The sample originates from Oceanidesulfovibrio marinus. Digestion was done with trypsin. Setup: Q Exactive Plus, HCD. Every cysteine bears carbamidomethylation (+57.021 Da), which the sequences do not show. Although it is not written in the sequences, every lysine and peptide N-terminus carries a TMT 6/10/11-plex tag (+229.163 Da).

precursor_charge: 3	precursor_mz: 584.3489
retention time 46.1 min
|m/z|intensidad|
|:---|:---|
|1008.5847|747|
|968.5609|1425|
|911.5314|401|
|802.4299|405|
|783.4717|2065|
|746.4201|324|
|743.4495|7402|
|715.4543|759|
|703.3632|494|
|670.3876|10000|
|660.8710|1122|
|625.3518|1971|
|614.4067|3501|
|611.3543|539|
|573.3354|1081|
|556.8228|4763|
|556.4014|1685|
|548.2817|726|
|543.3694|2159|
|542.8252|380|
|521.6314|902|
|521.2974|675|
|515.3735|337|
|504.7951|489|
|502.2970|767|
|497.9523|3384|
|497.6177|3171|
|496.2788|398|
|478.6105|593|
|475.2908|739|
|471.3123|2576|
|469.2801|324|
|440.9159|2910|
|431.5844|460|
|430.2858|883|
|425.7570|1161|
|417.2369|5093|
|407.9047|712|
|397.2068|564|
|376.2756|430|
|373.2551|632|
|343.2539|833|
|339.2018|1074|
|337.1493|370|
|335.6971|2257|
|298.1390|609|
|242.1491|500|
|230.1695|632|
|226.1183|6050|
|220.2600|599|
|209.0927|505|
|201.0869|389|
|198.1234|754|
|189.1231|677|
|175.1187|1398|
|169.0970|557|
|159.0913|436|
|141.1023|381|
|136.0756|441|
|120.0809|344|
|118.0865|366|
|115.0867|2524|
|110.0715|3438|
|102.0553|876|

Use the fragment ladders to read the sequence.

Neutral precursor mass: 1750.025 Da, from m/z 584.3489 at charge 3+.

Reading the y ions from the C-terminus, with water plus a proton (19.018) as the start:
y1 175.1187: +156.1009 = R
y3 373.2551: +198.1364 = a mass that would fit V + V
y4 502.2970: +129.0419 = E
y5 573.3354: +71.0384 = A
y6 670.3876: +97.0522 = P
y7 783.4717: +113.0841 = L/I
y8 911.5314: +128.0597 = Q
y9 1008.5847: +97.0533 = P
Step from the last y ion to MH+: 742.45 = an unread stretch

Series: b; read from: N-terminus; start: a proton (1.007):
b1 343.2539: +342.2466 = L/I with the terminal +229.16
b2 430.2858: +87.0319 = S
b3 543.3694: +113.0836 = L/I
b4 614.4067: +71.0373 = A
b5 743.4495: +129.0428 = E
b7 968.5609: +225.1114 = a gap (could be P + Q, in either order)

Combined: LSLAEPQLPAE[198.1364]R. These steps give only the mass of each gap. L is written for L/I.

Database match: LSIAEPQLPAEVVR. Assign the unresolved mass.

- VV: calculated 198.137, observed 198.1364
Total: 1750.019 Da calculated, 1750.025 Da from the precursor.

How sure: 0.99
Labelled peaks:
* 102.0553 = imm(E)
* 175.1187 = y1
* 230.1695 = intact tag
* 298.1390 = internal-AEP
* 335.6971 = y6^2
* 339.2018 = internal-PQL
* 343.2539 = b1
* 373.2551 = y3
* 397.2068 = internal-PAEV
* 430.2858 = b2
* 496.2788 = y9-NH3^2
* 502.2970 = y4
* 504.7951 = y9^2
* 515.3735 = a3
* 543.3694 = b3
* 573.3354 = y5
* 614.4067 = b4
* 670.3876 = y6
* 715.4543 = a5
* 743.4495 = b5
* 783.4717 = y7
* 911.5314 = y8
* 968.5609 = b7
* 1008.5847 = y9